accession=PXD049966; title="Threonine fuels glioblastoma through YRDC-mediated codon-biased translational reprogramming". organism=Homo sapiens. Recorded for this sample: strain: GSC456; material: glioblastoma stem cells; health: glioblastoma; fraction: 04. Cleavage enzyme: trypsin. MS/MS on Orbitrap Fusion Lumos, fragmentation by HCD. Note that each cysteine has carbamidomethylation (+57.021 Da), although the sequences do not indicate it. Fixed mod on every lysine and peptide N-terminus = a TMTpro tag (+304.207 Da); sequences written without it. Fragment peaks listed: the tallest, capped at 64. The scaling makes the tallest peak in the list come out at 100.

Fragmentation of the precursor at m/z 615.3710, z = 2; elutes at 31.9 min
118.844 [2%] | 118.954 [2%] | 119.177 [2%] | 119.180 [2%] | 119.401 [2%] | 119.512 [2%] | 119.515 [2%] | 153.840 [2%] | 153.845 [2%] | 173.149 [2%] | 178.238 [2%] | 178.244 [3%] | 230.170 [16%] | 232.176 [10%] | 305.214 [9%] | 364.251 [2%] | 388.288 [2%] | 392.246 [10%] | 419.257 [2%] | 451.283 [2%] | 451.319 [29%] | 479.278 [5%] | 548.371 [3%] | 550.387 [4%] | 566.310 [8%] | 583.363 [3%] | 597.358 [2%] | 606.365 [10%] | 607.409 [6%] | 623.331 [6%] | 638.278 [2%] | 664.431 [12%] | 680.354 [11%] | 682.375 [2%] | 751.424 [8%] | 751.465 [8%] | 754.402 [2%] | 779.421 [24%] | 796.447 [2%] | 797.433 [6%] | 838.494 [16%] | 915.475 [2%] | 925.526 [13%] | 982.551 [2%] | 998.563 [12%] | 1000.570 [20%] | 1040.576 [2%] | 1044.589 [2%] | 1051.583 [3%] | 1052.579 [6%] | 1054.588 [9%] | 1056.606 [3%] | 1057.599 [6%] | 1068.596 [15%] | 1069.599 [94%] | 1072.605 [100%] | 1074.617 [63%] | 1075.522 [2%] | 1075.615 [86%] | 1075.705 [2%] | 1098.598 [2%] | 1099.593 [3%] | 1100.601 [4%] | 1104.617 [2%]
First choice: SSSGGVK (confidence 99%)
PTMs: only the fixed ones | Chemical formula: C40[13C]14H94N10[15N]4O17 | Error: +0.2 ppm | Intensity explained: 25% | Cleavages seen: 6 of 6 | Protein: Keratin, type II cytoskeletal 1 (KRT1, P04264) | Location: 618-624 | Neutral mass: 1228.727 Da | Order not shown by the fragments: none
Peaks accounted for: whole tag 305.214, a1 364.251, b1 392.246, a2 451.283, y1 451.319, b2 479.278, y2 550.387, b3 566.310, prec-H2O(2+) 606.365, y3 607.409, b4 623.331, y4 664.431, b5 680.354, a6 751.424, y5 751.465, b6 779.421, y6 838.494